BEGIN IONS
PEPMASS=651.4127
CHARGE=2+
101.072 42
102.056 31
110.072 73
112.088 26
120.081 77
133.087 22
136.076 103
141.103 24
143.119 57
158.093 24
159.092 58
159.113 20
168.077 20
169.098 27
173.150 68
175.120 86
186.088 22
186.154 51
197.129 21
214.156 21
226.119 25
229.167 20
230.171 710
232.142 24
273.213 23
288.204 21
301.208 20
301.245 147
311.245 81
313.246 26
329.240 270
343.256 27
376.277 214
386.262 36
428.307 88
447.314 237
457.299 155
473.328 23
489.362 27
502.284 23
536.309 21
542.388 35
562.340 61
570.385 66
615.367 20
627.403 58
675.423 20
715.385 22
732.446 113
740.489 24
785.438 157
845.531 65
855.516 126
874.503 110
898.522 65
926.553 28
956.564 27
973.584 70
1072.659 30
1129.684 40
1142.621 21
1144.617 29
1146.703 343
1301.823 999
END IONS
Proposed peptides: {"[TMT6plex]-VQLELGGK[TMT6plex]": "highly likely, 95%"}
Bond coverage: 4 of 7; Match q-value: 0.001; Organism: Cupriavidus necator; Observed mass: 1300.811 Da; Order taken from the database: E4-G7
Interpreted peaks: 1301.823 (precursor), 230.171 (tag ion), 329.240 (b1), 376.277 (y1), 457.299 (b2), 301.245 (a1), 732.446 (y5), 973.584 (y7), 570.385 (b3), 845.531 (y6), 101.072 (Imm-Q), 542.388 (a3), 102.056 (Imm-E), 926.553 (b7), 956.564 (y7-NH3)

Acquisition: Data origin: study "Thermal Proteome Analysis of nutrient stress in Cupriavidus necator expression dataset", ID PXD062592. Species: Cupriavidus necator H16. Recorded for this sample: strain: H16; material: cells. The protease here was trypsin. The spectra were recorded on Q Exactive. Fragment peaks have been charge-reduced to 1+ wherever their charge could be determined.